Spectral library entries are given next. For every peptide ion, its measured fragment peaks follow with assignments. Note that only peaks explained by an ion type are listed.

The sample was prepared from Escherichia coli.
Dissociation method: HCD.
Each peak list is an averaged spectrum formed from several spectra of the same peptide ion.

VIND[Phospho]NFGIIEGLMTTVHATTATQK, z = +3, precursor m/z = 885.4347
[1589.788, 1125] <y15 isotope>
[1588.793, 924] <y15>
[1460.758, 1021] <y14 isotope>
[1459.738, 977] <y14>
[1289.645, 1745] <y12>
[1158.611, 2013] <y11>
[1067.052, 967] <y20++>
[1058.551, 1857] <y20-NH3++>
[1057.554, 1283] <y10>
[1010.021, 1409] <y19++>
[956.518, 1198] <y9>
[936.998, 5807] <y18++ isotope>
[936.502, 4142] <y18++>
[907.988, 980] <y17++>
[857.448, 3190] <y8>
[851.445, 4683] <y16++>
[795.404, 2211] <y15++ isotope>
[794.897, 1812] <y15++>
[730.385, 2215] <y14++>
[720.383, 1387] <y7>
[649.351, 1118] <y6>
[376.218, 818] <y3>
[327.202, 1274] <b3>
[275.171, 931] <y2>
[258.144, 711] <y2-NH3>
[243.133, 1055] <int(IE)>
[228.134, 1404] <int(IN)>
[215.139, 707] <int(IE-CO)>
[213.160, 5123] <b2>
[201.123, 908] <int(TV)>
[185.165, 10000] <a2>
[147.113, 2130] <y1>
[130.086, 1326] <y1-NH3>
[129.102, 3186] <y1-H2O>
[120.081, 4061] <imm F>
[110.071, 1350] <imm H>
[104.053, 1033] <imm M>
[102.055, 850] <imm E>
Reliability: 0.99

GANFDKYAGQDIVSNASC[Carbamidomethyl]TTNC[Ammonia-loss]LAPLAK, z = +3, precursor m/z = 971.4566
[1379.663, 1836] <b13>
[1280.602, 3188] <b12>
[1263.584, 828] <b12-NH3>
[1167.517, 8988] <b11>
[1052.488, 1317] <b10>
[925.419, 1238] <b9 isotope>
[924.425, 1143] <b9>
[867.403, 2978] <b8>
[826.395, 1817] <b16++>
[796.365, 2109] <b7>
[690.339, 657] <b13++>
[640.807, 680] <b12++>
[633.301, 541] <b6>
[584.260, 4092] <b11++>
[575.751, 1493] <b11-NH3++>
[575.252, 960] <b11-H2O++>
[505.207, 1025] <b5>
[499.330, 923] <y5>
[428.290, 10000] <y4>
[390.180, 1140] <b4>
[372.151, 754] <int(AGQD)>
[362.185, 1131] <a4>
[331.236, 788] <y3>
[301.117, 1485] <int(GQD)>
[243.111, 1836] <b3>
[218.152, 5110] <y2>
[201.125, 1407] <y2-NH3>
[200.141, 964] <y2-H2O>
Reliability: 0.99